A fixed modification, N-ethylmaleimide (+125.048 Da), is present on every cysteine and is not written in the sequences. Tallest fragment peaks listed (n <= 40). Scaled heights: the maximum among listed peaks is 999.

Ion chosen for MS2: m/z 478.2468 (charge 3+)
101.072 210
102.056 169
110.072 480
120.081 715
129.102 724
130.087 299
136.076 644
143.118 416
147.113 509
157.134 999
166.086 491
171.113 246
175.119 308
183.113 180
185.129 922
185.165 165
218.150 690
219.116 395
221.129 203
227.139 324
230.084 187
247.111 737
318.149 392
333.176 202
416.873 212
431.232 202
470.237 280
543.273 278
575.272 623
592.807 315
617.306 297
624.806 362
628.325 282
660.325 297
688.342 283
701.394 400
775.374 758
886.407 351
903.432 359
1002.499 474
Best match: IAVM(ox)VQSAFHDAK (confidence 0.99)
Formula: C63H101N17O19S
Mass error: +0.4 ppm
Explained intensity: 81%
Bonds covered: 12 of 12
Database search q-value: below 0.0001
Source protein: Poly [ADP-ribose] polymerase (Parp, P35875)
Species: Drosophila melanogaster
Precursor neutral mass: 1431.719 Da
What each peak is: 147.113 (y1) | 218.150 (y2) | 333.176 (y3) | 470.237 (y4) | 617.306 (y5) | 688.342 (y6) | 775.374 (y7) | 903.432 (y8) | 1002.499 (y9) | 575.272 (y10^2) | 624.806 (y11^2) | 416.873 (y11^3) | 660.325 (y12^2) | 185.129 (b2) | 431.232 (b4) | 129.102 (y1-18) | 130.087 (y1-17) | 886.407 (y8-17) | 543.273 (y10-64^2) | 592.807 (y11-64^2) | 628.325 (y12-64^2) | 157.134 (a2) | 143.118 (int. AV-28) | 171.113 (int. AV) | 219.116 (int. VM(ox)-28) | 247.111 (int. VM(ox)) | 318.149 (int. AVM(ox)) | 101.072 (imm. Q) | 110.072 (imm. H) | 120.081 (imm. F)

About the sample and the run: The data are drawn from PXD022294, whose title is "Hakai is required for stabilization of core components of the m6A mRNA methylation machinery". Material from Drosophila melanogaster was analysed. Experimental condition: strain: S2R+; material: cells; genotype: control knockdown (lacZ dsRNA). Protein digestion was performed with trypsin. Data were collected with HCD fragmentation on Q Exactive Plus.